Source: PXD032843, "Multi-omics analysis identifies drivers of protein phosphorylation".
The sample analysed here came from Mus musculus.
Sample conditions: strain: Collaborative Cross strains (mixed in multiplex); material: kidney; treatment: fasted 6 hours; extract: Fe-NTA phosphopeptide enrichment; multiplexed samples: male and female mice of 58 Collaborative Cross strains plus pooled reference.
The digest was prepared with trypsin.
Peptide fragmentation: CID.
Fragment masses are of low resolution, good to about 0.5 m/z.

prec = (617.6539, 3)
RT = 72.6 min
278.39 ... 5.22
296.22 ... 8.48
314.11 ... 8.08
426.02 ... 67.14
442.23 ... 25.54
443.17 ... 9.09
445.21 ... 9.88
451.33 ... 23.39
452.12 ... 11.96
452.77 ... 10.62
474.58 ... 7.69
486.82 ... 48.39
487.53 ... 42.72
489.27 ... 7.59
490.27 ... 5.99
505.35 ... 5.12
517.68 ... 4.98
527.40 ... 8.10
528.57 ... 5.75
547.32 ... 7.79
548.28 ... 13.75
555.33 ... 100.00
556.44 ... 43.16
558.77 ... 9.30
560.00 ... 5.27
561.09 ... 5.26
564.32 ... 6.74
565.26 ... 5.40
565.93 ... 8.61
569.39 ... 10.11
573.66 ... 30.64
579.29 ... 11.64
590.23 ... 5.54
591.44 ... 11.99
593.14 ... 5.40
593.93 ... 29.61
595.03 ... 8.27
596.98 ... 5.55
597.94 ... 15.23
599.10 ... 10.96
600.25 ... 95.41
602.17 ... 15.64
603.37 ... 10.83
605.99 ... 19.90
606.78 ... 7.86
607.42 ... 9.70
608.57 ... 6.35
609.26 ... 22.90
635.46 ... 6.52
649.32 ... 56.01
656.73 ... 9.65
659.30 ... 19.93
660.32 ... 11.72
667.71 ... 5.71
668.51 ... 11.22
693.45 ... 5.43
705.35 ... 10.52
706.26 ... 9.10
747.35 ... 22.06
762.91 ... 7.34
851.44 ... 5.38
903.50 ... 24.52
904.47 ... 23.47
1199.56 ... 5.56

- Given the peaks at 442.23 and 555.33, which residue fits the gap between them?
  Measured gap 113.10 versus residue mass 113.08: a match to leucine or isoleucine (L/I).

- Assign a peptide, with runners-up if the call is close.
  (+304.21)-HIPES(+79.97)PFGLSGGLR (high, 99%)

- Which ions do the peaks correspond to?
  278.39 = b2 2+; 426.02 = b5-H3PO4 2+; 442.23 = b1; 443.17 = b1 isotope; 486.82 = y10-H3PO4 2+; 489.27 = y5; 527.40 = a2 or y10-NH3 2+; 548.28 = b7-H3PO4 2+; 555.33 = b2; 556.44 = b2 isotope; 591.44 = y11-H2O 2+; 596.98 = b7 2+; 600.25 = y11 2+; 659.30 = y7; 705.35 = y13 2+ or b11-H3PO4 2+; 903.50 = y9; 1199.56 = y11

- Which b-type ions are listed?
  b1, b2 and b7.